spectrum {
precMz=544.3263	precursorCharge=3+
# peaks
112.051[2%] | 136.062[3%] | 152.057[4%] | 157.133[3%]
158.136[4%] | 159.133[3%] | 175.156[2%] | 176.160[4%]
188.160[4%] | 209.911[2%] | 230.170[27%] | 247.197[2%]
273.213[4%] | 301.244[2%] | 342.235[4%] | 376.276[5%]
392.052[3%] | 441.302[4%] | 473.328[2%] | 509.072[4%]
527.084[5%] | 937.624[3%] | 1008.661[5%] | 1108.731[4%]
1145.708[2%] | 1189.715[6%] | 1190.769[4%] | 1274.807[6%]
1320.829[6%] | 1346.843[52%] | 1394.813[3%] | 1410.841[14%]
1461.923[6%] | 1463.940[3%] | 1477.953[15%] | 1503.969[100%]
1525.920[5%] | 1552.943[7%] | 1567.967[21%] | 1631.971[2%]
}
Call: (tmt)-M(ox)M(ox)VAGFK(tmt)K(tmt) [90%]
Modified residues: a TMT 6/10/11-plex tag on the N-terminus, oxidation on M1, oxidation on M2, a TMT 6/10/11-plex tag on K7 and a TMT 6/10/11-plex tag on K8
Backbone bonds with an ion: 3 of 7
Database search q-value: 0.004
Protein: Heterogeneous nuclear ribonucleoprotein U (HNRNPU, Q00839)
Species: Homo sapiens
Measured neutral mass: 1629.957 Da
Order taken from the database: M1-V3, G5-K7
Ion assignments:
230.17 tag ion
376.28 y1
937.62 y4
1008.66 y5
1190.77 y7-CH4SO

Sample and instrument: Sample: Homo sapiens. Experimental condition: strain: SPC2 induced pluripotent stem cell line; material: iPSC-derived alveolar epithelial type 2 cells; time: day 113 of differentiation; medium: CK+DCI medium, 3D Matrigel alveolospheres. Cleaved with trypsin. Data acquired on Q Exactive HF-X. Note that fragments of known charge are reported as if singly charged.